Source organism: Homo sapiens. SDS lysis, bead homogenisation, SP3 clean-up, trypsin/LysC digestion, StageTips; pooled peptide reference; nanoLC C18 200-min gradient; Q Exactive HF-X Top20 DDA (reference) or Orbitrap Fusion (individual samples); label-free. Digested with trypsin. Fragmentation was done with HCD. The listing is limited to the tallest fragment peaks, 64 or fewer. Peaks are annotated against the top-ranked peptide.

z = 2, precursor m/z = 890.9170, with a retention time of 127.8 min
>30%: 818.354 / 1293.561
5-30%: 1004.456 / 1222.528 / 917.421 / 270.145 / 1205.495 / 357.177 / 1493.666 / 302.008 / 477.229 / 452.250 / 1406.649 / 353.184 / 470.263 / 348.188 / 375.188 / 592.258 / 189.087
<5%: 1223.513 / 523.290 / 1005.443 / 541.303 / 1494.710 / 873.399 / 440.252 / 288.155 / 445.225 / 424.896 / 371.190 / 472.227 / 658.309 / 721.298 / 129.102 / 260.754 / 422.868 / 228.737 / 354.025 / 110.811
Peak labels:
* 818.354 = y_8
* 1293.561 = y_12
* 1004.456 = y_10
* 1222.528 = y_11
* 917.421 = y_9
* 270.145 = b_3-H2O
* 1205.495 = y_11-NH3
* 357.177 = b_4-H2O
* 1493.666 = y_14
* 477.229 = y_5
* 1406.649 = y_13
* 470.263 = b_5-H2O
* 348.188 = y_4
* 375.188 = b_4
* 592.258 = y_6
* 189.087 = b_2
* 541.303 = b_6-H2O
* 288.155 = b_3
* 721.298 = y_7
* 129.102 = y_1-H2O
Plausible peptides:
- TSVSLAW[+31.9898]SVPEDEGGSK (0.90)
Modifications: dioxidation on W7; Error: +1.8 ppm; Share of listed intensity explained: 79%; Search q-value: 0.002; Organism: Homo sapiens; Neutral mass: 1779.819 Da